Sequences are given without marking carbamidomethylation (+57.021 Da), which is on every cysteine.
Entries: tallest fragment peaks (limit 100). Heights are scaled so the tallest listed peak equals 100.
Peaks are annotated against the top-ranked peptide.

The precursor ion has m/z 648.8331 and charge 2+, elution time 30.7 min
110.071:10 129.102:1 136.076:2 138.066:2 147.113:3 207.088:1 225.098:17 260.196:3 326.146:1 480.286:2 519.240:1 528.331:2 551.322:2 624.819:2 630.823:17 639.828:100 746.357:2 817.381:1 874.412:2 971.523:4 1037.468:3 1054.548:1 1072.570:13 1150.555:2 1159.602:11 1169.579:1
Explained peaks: y1 = 147.113 | y2 = 260.196 | y4 = 480.286 | y5 = 551.322 | y9 = 971.523 | y10 = 1072.570 | y11 = 1159.602 | b2 = 225.098 | b3 = 326.146 | b7 = 746.357 | b8 = 817.381 | b9 = 874.412 | b10 = 1037.468 | b10++ = 519.240 | b11 = 1150.555 | y1-H2O = 129.102 | y10-H2O = 1054.548 | b2-H2O = 207.088 | precursor-H2O++ = 639.828 | immonium H = 110.071 | immonium Y = 136.076
Putative peptide: HSTGSYIAGYLK
Estimated probability: 0.99
Not ruled out: n/a
Elemental formula: C59H89N15O18; Mass error: +0.5 ppm; Matched intensity: 89%; Backbone bonds with an ion: 8 of 11; Stretches of unproven order: G4-I7

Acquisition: Sample conditions: run type: standard. Precursors were fragmented using HCD. These are synthetic peptides, not a digest.